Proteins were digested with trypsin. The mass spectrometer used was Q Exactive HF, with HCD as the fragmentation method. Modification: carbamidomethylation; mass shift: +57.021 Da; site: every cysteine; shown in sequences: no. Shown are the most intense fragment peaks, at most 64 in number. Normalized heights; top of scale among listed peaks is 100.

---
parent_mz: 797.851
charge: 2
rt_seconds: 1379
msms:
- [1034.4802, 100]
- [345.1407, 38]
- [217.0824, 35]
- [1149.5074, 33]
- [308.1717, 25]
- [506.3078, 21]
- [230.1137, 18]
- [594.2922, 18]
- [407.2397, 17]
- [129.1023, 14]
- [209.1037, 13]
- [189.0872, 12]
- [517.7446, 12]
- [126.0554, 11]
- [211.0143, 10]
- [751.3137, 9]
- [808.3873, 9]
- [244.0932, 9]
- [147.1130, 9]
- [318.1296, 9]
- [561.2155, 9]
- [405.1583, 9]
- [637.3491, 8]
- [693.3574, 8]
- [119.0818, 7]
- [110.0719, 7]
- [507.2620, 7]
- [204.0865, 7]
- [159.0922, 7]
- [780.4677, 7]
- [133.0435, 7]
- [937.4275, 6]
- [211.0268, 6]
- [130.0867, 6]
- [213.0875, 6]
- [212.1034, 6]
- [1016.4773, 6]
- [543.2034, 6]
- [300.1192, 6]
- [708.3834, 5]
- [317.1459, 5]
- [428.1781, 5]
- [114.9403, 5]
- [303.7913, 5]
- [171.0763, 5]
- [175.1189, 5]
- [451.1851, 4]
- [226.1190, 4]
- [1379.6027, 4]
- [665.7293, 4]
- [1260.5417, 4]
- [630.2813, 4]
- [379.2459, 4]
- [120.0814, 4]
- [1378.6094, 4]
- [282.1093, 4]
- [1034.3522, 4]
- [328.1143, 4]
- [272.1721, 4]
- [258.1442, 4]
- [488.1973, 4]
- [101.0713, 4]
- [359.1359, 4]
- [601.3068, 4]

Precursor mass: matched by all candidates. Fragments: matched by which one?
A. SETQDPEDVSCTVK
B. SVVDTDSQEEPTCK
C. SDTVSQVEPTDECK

Candidate A, SETQDPEDVSCTVK. Looking at matched b and y ions, we get 13 for A, 1 for B and 1 for C.

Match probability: 99%
Fragment matches: 147.11 = y1+ | 507.26 = y4+ | 594.29 = y5+ | 693.36 = y6+ | 808.39 = y7+ | 937.43 = y8+ | 1034.48 = y9+ | 517.74 = y9++ | 1149.51 = y10+ | 1378.61 = y12+ | 217.08 = b2+ | 318.13 = b3+ | 561.22 = b5+ | 129.10 = y1-H2O+ | 130.09 = y1-NH3+ | 1016.48 = y9-H2O+ | 1260.54 = y11-NH3+ | 630.28 = y11-H2O++ | 300.12 = b3-H2O+ | 428.18 = b4-H2O+ | 543.20 = b5-H2O+ | 189.09 = a2+ | 212.10 = int TQ-H2O | 213.09 = int DP | 230.11 = int TQ | 244.09 = int QD | 345.14 = int TQD | 101.07 = Imm-Q | 133.04 = Imm-C(cam) | 1379.60 = y12+ 13C